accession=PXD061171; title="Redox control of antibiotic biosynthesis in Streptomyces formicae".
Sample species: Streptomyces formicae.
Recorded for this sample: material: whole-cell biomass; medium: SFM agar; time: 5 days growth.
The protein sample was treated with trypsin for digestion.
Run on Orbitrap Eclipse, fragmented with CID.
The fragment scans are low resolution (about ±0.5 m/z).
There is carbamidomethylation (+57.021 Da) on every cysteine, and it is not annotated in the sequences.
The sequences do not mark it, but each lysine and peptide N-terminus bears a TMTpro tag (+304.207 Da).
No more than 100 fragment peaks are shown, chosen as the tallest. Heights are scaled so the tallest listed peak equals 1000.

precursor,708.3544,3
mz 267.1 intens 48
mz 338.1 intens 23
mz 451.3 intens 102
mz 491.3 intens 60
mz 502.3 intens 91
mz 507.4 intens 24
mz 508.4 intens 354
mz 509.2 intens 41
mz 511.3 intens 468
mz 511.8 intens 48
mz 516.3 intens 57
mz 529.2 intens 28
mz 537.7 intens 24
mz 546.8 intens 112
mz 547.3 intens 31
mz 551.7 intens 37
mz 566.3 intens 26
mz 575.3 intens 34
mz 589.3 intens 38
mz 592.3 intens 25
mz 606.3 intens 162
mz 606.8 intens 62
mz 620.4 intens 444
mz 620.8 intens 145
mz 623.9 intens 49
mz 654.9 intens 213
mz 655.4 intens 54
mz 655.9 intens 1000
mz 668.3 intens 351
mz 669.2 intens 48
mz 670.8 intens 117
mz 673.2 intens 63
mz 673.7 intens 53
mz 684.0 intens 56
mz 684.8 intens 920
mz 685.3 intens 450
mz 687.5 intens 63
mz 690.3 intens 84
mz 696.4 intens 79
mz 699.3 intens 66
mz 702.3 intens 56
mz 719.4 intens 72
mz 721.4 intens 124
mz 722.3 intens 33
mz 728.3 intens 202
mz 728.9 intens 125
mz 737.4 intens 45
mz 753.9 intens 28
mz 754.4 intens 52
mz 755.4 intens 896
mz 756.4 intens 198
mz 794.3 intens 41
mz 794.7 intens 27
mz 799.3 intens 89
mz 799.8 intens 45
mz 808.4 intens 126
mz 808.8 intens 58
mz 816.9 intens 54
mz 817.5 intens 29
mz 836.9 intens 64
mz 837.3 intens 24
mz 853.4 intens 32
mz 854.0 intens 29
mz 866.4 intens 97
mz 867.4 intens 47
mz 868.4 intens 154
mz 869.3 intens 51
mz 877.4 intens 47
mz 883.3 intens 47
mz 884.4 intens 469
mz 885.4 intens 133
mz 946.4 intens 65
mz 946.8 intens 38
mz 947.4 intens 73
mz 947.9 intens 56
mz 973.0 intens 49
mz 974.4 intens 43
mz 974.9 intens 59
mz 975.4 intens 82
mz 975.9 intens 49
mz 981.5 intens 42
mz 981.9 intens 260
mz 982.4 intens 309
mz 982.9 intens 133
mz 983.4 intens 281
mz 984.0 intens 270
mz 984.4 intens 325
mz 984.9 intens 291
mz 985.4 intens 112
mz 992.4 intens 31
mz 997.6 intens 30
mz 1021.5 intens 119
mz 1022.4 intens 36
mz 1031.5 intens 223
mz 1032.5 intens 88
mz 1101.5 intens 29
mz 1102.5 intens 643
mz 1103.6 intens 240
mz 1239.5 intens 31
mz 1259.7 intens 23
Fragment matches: [(451.3, "y1+"), (508.4, "y2+"), (668.3, "y3+"), (755.4, "y4+"), (884.4, "y5+"), (1021.5, "y6+"), (511.3, "y6++"), (546.8, "y7++"), (816.9, "y11++"), (491.3, "b1+"), (592.3, "b2+"), (721.4, "b3+"), (868.4, "b4+"), (1031.5, "b5+"), (1102.5, "b6+"), (1239.5, "b7+"), (620.4, "b7++"), (684.8, "b8++"), (728.3, "b9++"), (836.9, "b11++"), (737.4, "y4-H2O+"), (866.4, "y5-H2O+"), (502.3, "y6-H2O++"), (799.3, "b10-H2O++"), (509.2, "y2+ 13C"), (669.2, "y3+ 13C"), (722.3, "b3+ 13C"), (756.4, "y4+ 13C"), (869.3, "b4+ 13C"), (885.4, "y5+ 13C"), (1022.4, "y6+ 13C"), (1032.5, "b5+ 13C"), (1103.6, "b6+ 13C")]
Shortlist:
- WTEFYAHESCGK [high]
Modified residues: only the fixed ones; Chemical formula: C84[13C]14H141N19[15N]4O27S; Calculated mass: 2122.0439 Da; Backbone bonds with an ion: 11 of 11; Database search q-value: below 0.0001; Precursor neutral mass: 2122.041 Da; Residues whose order the peaks leave open: none